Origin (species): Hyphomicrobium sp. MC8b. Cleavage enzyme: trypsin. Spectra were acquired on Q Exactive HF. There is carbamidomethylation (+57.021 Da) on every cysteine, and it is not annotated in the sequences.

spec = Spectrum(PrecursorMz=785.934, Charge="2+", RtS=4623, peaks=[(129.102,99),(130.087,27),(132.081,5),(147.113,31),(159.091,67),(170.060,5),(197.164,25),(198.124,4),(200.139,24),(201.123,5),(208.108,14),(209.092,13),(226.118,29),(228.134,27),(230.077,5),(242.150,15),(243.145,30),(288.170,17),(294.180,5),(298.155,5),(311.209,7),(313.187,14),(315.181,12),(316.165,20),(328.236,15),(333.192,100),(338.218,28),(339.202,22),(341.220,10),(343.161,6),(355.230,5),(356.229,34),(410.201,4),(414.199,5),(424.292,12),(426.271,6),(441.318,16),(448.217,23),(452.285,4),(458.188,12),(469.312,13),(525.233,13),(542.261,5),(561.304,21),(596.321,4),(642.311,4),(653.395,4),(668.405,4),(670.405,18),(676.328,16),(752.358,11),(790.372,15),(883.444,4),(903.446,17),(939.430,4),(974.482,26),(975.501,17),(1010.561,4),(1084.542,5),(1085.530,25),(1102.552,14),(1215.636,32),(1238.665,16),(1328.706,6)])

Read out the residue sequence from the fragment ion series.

Since the precursor at m/z 785.934 has charge 2+, its neutral mass is 1569.853 Da.

The y ladder begins at 19.018 (water plus a proton) and is read from the C-terminus:
y1 147.113: +128.095 = K
y2 333.192: +186.079 = W
y3 448.217: +115.025 = D
y4 561.304: +113.087 = L/I
y5 676.328: +115.024 = D
y6 790.372: +114.044 = N
y7 903.446: +113.074 = L/I
y8 974.482: +71.036 = A
y9 1102.552: +128.070 = Q
y10 1215.636: +113.084 = L/I
y11 1328.706: +113.070 = L/I
Step from the last y ion to MH+: 242.15 = possibly K + N

The b ladder begins at 1.007 (a proton) and is read from the N-terminus:
b2 243.145: +242.138 = possibly E + L/I, or K + N
b3 356.229: +113.084 = L/I
b4 469.312: +113.083 = L/I
b6 668.405: +199.093 = possibly A + Q
b(n) 1010.561: +342.156 = a gap (residues unknown)
b(n) 1238.665: +228.104 = possibly D + L/I, or E + V, or M + P, or N + N
Beyond the last b ion, up to the whole peptide (MH+, less water): 314.19 = possibly K + W

Partial sequence: {242.138}LLQALNDLDWK. Any L could be I.

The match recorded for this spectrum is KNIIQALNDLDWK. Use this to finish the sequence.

The gap of 242.138 is KN, calculated 242.138.
The whole peptide comes to 1569.851 Da, against 1569.853 measured.

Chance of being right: 99%
What each peak is:
y1-18: 129.102
y1-17: 130.087
y1: 147.113
immonium W: 159.091
internal-NI-28: 200.139
b2-17: 226.118
internal-NI: 228.134
internal-ND: 230.077
internal-IQ: 242.150
b2: 243.145
internal-IQA: 313.187
y2-18: 315.181
y2-17: 316.165
a3: 328.236
y2: 333.192
b3-18: 338.218
b3-17: 339.202
internal-NII: 341.220
internal-LND: 343.161
b3: 356.229
internal-ALND: 414.199
internal-IIQA: 426.271
a4: 441.318
y3: 448.217
b4-17: 452.285
internal-NDLD: 458.188
b4: 469.312
y4: 561.304
b6: 668.405
y5: 676.328
y6: 790.372
y7: 903.446
y8: 974.482
b9: 1010.561
y9-18: 1084.542
y9-17: 1085.530
y9: 1102.552
y10: 1215.636
b11: 1238.665
y11: 1328.706